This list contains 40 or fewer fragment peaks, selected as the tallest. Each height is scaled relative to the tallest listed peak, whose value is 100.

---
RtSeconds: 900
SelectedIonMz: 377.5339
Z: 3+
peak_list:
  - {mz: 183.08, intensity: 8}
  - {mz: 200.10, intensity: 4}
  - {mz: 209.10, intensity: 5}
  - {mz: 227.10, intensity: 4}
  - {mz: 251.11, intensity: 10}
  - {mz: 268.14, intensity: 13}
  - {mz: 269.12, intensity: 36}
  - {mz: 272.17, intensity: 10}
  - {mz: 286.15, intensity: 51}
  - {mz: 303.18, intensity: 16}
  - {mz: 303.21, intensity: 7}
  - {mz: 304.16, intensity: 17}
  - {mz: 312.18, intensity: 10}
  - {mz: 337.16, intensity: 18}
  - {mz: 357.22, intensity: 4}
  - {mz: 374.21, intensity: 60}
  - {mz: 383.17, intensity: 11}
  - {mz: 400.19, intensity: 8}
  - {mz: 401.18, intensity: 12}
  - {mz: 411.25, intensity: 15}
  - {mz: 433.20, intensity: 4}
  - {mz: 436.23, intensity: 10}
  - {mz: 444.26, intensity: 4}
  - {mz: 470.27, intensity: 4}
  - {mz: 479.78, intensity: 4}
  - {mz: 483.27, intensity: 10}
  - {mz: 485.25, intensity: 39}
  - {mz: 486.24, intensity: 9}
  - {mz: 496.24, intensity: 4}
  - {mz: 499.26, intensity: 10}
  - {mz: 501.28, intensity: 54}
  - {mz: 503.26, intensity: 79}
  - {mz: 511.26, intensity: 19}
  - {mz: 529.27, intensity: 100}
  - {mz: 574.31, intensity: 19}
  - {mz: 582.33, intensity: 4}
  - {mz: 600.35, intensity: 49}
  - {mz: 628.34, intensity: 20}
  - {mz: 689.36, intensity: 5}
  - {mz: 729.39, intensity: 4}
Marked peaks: 303.18 y2 +QR | 374.21 y3 +A | 503.26 y4 +E | 501.28 y9^2 | 286.15 b2 +ER | 529.27 b5 +VSG | 628.34 b6 +V | 485.25 y4-H2O | 268.14 b2-H2O | 269.12 b2-NH3 | 511.26 b5-H2O | 357.22 a3 | 600.35 a6 | 200.10 int(AQ)
Ranking: {"ERVSGVEAQR": "99%"}
Modifications: none; Calculated mass: 1129.5840 Da; Error: -3.6 ppm; Matched intensity: 71%; Backbone bonds with an ion: 6 of 9; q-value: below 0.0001; Taxon: Leishmania mexicana; Precursor neutral mass: 1129.580 Da; Residues the ladder does not order: V3-G5, Q9-R10

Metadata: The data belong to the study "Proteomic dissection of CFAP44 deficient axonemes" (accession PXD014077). Sample source (organism): Leishmania mexicana MHOM/GT/2001/U1103. Experimental condition: strain: MHOM/GT/2001/U1103 Cas9 T7; material: flagellar skeletons (axonemes) of promastigotes; genotype: parental (Cas9 T7); extract: detergent- and salt-insoluble flagellar skeleton fraction. Peptides were generated by digestion with trypsin. Acquisition: HCD on Q Exactive.